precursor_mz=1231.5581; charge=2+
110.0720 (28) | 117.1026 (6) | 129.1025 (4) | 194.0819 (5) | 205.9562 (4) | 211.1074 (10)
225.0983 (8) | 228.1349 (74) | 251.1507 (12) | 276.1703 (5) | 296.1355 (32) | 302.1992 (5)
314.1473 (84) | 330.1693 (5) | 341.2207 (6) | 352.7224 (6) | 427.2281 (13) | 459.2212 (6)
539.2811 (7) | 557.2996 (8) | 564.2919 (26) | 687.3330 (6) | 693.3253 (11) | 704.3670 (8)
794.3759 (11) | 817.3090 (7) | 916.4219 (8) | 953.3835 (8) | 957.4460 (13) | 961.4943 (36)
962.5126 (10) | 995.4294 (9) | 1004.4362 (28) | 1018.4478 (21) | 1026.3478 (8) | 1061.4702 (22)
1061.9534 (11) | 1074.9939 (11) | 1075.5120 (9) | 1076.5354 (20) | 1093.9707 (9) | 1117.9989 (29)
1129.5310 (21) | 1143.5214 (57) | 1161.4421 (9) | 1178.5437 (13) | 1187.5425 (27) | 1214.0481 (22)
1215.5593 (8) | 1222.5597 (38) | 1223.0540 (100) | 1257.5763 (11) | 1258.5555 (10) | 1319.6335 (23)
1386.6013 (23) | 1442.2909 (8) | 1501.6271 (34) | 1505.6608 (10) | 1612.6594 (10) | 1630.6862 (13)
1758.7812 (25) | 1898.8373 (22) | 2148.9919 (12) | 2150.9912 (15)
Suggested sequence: VQIDTFKEN[+0.9840]ENGEYTEHLHSA, probability 80%; else VQIDTFKENEN[+0.9840]GEYTEHLHSA, probability 15%
Localization is not certain.
Source protein: Alpha-globin transcription factor CP2 (TFCP2, Q12800)
Location: 211-231
What each peak is (top candidate):
110.0720 (28) (H immonium) | 117.1026 (6) (?) | 129.1025 (4) (?) | 194.0819 (5) (?) | 205.9562 (4) (?) | 211.1074 (10) (b2-NH3)
225.0983 (8) (HS internal) | 228.1349 (74) (b2) | 251.1507 (12) (HL internal) | 276.1703 (5) (FK internal) | 296.1355 (32) (y3-H2O) | 302.1992 (5) (?)
314.1473 (84) (y3) | 330.1693 (5) (IDT internal) | 341.2207 (6) (b3) | 352.7224 (6) (?) | 427.2281 (13) (y4) | 459.2212 (6) (?)
539.2811 (7) (b5-H2O) | 557.2996 (8) (b5) | 564.2919 (26) (y5) | 687.3330 (6) (b6-NH3) | 693.3253 (11) (y6) | 704.3670 (8) (b6)
794.3759 (11) (y7) | 817.3090 (7) (?) | 916.4219 (8) (?) | 953.3835 (8) (?) | 957.4460 (13) (y8) | 961.4943 (36) (b8)
962.5126 (10) (?) | 995.4294 (9) (y17-NH3++) | 1004.4362 (28) (?) | 1018.4478 (21) (b17++) | 1026.3478 (8) (?) | 1061.4702 (22) (y18++)
1061.9534 (11) (?) | 1074.9939 (11) (b18++) | 1075.5120 (9) (?) | 1076.5354 (20) (b9) | 1093.9707 (9) (?) | 1117.9989 (29) (y19++)
1129.5310 (21) (?) | 1143.5214 (57) (y10) | 1161.4421 (9) (?) | 1178.5437 (13) (b20-NH3++) | 1187.5425 (27) (b10-H2O) | 1214.0481 (22) (?)
1215.5593 (8) (?) | 1222.5597 (38) (p-H2O++) | 1223.0540 (100) (p-NH3++) | 1257.5763 (11) (y11) | 1258.5555 (10) (?) | 1319.6335 (23) (b11)
1386.6013 (23) (y12) | 1442.2909 (8) (?) | 1501.6271 (34) (y13) | 1505.6608 (10) (b13) | 1612.6594 (10) (y14-H2O) | 1630.6862 (13) (y14)
1758.7812 (25) (y15) | 1898.8373 (22) (b16) | 2148.9919 (12) (b18) | 2150.9912 (15) (?)

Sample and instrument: Species of origin: Homo sapiens. Fragmentation mode: HCD.